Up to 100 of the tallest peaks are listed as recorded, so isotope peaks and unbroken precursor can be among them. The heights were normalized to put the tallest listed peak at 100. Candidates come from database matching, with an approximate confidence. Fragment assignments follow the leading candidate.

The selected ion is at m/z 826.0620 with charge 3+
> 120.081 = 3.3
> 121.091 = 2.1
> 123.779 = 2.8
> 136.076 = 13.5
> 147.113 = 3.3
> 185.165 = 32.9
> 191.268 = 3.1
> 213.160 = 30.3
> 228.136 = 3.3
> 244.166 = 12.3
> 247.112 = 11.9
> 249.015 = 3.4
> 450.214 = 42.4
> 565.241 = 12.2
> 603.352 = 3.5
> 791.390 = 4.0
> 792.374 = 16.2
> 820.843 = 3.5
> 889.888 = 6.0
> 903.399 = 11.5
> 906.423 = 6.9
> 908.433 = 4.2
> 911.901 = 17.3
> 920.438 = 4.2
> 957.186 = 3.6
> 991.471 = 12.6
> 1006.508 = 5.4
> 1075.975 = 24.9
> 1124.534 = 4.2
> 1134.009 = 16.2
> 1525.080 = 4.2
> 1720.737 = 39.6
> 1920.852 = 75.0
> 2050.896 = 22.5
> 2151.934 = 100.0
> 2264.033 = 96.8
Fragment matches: 450.21 -> y(4), 565.24 -> y(5) +D, 792.37 -> y(7) +NI, 920.44 -> y(8) +Q, 991.47 -> y(9) +A, 1720.74 -> y(15), 1920.85 -> y(17) +VT, 1075.98 -> y(19)²⁺ +TE, 2264.03 -> y(20) +I, 213.16 -> b(2) +VI, 903.40 -> y(8)-NH3, 185.17 -> a(2), 228.14 -> int. NI, 120.08 -> imm F, 136.08 -> imm Y
Interpretation: VIITEVTPEGNFYAQNIDMGSR + a sodium ion in place of a proton (+21.982 Da) (site open)
Estimated probability: 40%
Alternatives: anything else, probability 60%

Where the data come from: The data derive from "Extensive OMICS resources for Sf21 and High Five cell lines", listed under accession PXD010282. Organisms in this study: Spodoptera frugiperda and Trichoplusia ni. Proteins were proteolysed with trypsin. Peaks come from MaxQuant's processed lists, in which most multiply charged fragments are given as 1+.